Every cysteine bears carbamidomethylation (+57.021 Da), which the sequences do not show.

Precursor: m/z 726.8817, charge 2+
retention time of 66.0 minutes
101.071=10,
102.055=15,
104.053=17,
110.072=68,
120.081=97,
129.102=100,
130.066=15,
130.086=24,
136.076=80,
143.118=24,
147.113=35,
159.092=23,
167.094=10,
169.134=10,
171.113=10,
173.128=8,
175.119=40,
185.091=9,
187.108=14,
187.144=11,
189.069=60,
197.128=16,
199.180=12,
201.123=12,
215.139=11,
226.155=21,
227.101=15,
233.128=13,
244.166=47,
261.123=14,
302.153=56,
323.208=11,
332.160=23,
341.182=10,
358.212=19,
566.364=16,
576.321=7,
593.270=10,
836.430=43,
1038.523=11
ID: MGLLTTPYAFNPK
Probability: 99%
Lower-ranked matches: n/a
Modifications: none | Formula: C68H105N15O18S | Mass error: +0.4 ppm | Explained intensity: 72% | Backbone bonds with an ion: 7 of 12 | Neutral mass: 1451.749 Da
Identified fragments: 147.113 is y1; 244.166 is y2; 358.212 is y3; 836.430 is y7; 1038.523 is y9; 189.069 is b2; 302.153 is b3; 129.102 is y1-H2O; 130.086 is y1-NH3; 226.155 is y2-H2O; 341.182 is y3-NH3; 143.118 is int GL-CO; 171.113 is int GL; 187.144 is int LT-CO; 197.128 is int LT-H2O; 215.139 is int LT; 233.128 is int PY-CO; 261.123 is int PY; 332.160 is int PYA; 593.270 is int PYAFN; 104.053 is imm. M; 120.081 is imm. F; 136.076 is imm. Y

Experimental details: The sample was taken from Arabidopsis thaliana. Cleaved with trypsin. Acquired on Q Exactive.